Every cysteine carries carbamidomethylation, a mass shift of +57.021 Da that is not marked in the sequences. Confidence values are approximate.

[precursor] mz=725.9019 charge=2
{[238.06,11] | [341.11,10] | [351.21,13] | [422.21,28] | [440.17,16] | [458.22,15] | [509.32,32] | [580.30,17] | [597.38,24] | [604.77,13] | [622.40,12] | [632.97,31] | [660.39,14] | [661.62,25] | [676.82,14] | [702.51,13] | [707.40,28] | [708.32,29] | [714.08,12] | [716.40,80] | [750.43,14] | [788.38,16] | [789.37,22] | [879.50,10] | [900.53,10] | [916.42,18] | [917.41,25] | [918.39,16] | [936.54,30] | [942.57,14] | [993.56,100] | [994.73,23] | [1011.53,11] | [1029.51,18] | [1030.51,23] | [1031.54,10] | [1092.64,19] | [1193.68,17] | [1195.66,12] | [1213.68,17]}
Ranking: {"ASVTVGGEQISAIGR(+6)": "99%"}
Formula: C54[13C]6H105N19O22; Theoretical neutral mass: 1449.7883 Da; Error: +0.7 ppm; Backbone bonds with an ion: 11 of 14; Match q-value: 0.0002; Source protein: D-aminoacyl-tRNA deacylase 1 (DTD1, Q8TEA8); Measured neutral mass: 1449.789 Da; Stretches of unproven order: A1-V3, G14-R15
Assigned peaks: 238.06 (y2), 341.11 (b4-H2O), 351.21 (y3), 422.21 (y4), 440.17 (b5-H2O or y8++), 458.22 (b5), 509.32 (y5), 597.38 (y12++), 622.40 (y6), 716.40 (prec-H2O++), 750.43 (y7), 879.50 (y8), 936.54 (y9), 942.57 (b10), 993.56 (y10), 994.73 (y10 isotope), 1011.53 (b11-H2O), 1029.51 (b11), 1092.64 (y11), 1193.68 (y12), 1195.66 (b13-H2O), 1213.68 (b13)

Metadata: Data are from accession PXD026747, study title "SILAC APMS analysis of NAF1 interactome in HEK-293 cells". Sample origin: Homo sapiens. Experimental condition: strain: Flp-In T-REx 293; material: cells; time: 3 h induction. The proteins were cleaved with trypsin. Run on LTQ Orbitrap Elite. Low-resolution MS/MS; allow 0.5 m/z on fragment masses.